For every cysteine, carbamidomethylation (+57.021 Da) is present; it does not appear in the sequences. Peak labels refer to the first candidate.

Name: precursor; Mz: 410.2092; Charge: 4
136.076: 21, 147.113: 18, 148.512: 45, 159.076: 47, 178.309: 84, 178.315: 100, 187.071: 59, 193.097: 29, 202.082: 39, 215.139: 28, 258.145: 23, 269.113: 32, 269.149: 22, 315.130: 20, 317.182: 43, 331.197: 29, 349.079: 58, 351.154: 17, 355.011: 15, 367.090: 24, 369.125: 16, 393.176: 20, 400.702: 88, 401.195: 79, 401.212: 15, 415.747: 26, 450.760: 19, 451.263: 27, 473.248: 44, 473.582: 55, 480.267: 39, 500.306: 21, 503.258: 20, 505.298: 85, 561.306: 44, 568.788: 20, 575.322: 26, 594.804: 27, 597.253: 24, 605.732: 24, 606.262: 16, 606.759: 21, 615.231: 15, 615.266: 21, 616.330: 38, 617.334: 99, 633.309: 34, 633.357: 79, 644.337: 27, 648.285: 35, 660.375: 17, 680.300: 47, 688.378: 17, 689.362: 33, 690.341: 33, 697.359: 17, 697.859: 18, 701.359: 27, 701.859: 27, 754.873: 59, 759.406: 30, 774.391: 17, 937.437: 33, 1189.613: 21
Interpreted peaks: y1 147.11; y12^3 473.25; z4 503.26; z7^2 415.75; z8^2 480.27; z10^2 594.80; z11^2 644.34; z12^2 701.36; c6 680.30; c8 937.44; c10^2 568.79; c11^2 633.31; c12^2 697.36; c13^2 754.87; z10+H 1189.61; c3-H 351.15; a2 193.10; imm(Y) 136.08; y12^3 iso1 473.58; c12^2 iso1 697.86; z12^2 iso1 701.86
Matches:
1. GYNVNDEKAKEKDK (confidence 99%)
PTMs: none; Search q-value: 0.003; Species: Homo sapiens; Precursor neutral mass: 1636.808 Da

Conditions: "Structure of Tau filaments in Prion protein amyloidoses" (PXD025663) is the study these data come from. Taxonomy: Homo sapiens. Protease used: trypsin. Tandem mass spectra were obtained on Orbitrap Fusion Lumos by means of EThcD fragmentation.